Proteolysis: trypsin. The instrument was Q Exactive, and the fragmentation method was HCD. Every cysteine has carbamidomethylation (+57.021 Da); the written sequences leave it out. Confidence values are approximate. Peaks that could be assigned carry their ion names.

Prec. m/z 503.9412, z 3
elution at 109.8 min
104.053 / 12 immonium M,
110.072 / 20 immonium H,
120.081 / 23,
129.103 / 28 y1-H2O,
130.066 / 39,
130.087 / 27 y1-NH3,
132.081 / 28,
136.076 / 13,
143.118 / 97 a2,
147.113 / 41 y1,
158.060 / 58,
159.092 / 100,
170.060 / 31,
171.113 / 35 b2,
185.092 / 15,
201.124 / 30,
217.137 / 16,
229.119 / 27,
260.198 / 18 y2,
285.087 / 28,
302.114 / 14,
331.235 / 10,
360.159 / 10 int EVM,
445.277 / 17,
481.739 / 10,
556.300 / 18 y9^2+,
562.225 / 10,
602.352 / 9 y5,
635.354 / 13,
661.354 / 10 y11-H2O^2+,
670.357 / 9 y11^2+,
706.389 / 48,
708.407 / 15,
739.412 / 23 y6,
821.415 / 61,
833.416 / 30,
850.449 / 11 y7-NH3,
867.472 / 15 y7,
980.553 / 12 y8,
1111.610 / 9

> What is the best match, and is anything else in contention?
AVEVMIQHVENLK
Certainty: 0.99
Alternative assignments: none

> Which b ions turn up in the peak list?
b2.

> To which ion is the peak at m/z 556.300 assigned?
m/z 556.300, ion y9^2+, the last 9 residues (MIQHVENLK), charge 2+.

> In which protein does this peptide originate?
Inositol 1,4,5-triphosphate receptor associated 2 (IRAG2, Q12912, Homo sapiens), residues 310 to 322; the same sequence is also encoded elsewhere (other genes: 8).